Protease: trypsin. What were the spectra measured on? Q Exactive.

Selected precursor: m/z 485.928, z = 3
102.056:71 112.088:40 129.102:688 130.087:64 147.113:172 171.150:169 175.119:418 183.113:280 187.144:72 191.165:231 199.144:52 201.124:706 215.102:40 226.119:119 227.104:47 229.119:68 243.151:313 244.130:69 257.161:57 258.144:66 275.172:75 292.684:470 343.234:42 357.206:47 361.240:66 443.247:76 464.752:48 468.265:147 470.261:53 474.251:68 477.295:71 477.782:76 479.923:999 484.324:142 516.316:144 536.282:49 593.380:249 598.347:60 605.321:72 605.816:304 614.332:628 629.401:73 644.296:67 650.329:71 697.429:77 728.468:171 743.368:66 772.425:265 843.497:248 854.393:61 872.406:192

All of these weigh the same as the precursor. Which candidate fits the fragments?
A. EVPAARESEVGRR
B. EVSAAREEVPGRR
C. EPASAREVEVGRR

Best fit: B
For the b and y ions, the match counts are 3 for A, 8 for B and 2 for C.

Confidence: 99%
Annotation: 102.056 -> a1, 112.088 -> imm(R-NH3), 175.119 -> y1, 201.124 -> a2, 229.119 -> b2, 243.151 -> y4++, 258.144 -> internal VSA, 292.684 -> y5++, 357.206 -> y6++, 468.265 -> y4-NH3, 479.923 -> prec-H2O+++, 605.321 -> y11-H2O++, 605.816 -> y11-NH3++, 614.332 -> b6, 743.368 -> b7, 854.393 -> b8-H2O, 872.406 -> b8